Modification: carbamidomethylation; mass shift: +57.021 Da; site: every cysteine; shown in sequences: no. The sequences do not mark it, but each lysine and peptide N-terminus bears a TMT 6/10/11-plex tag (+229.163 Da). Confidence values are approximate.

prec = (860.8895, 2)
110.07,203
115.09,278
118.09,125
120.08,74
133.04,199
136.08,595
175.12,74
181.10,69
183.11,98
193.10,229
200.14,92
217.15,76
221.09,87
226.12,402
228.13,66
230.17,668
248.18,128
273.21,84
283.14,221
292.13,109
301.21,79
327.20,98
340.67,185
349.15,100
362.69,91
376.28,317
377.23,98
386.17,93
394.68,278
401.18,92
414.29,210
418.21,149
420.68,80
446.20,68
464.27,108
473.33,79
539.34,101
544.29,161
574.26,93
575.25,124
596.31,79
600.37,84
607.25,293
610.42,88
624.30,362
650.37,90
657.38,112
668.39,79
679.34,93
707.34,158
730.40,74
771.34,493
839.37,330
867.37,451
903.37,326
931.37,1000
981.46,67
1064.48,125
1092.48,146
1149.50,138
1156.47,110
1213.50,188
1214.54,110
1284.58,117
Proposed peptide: FSCM[Oxidation]CPQGYQVV (prob. 0.99)
Molecular formula: C71[13C]4H114N17[15N]O22S3
Calculated monoisotopic mass: 1719.7622 Da
Precursor mass error: +1.3 ppm
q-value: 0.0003
Protein match: EGF-containing fibulin-like extracellular matrix protein 1 (EFEMP1, Q12805)
Organism: Homo sapiens
Observed mass: 1719.764 Da
Stretches of unproven order: F1-S2, P6-Q7, Y9-Q10
Marked peaks: 931.37 b5, 230.17 whole tag, 136.08 imm(Y), 771.34 b4, 867.37 b5-CH4SO, 624.30 b3, 903.37 a5, 283.14 internal PQG, 133.04 imm(C(cam)), 1213.50 b8, 707.34 b4-CH4SO, 1092.48 b7-CH4SO, 1149.50 b8-CH4SO, 118.09 y1, 1156.47 b7, 464.27 b2, 349.15 internal QGY, 327.20 y3-H2O, 574.26 internal PQGYQ, 596.31 a3, 217.15 y2, 120.08 imm(F)

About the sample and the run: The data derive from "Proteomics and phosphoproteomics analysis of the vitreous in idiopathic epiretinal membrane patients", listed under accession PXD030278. Derived from Homo sapiens. Sample conditions: material: vitreous humor. Enzyme: trypsin. Instrument: Orbitrap Exploris 480; fragmentation: HCD.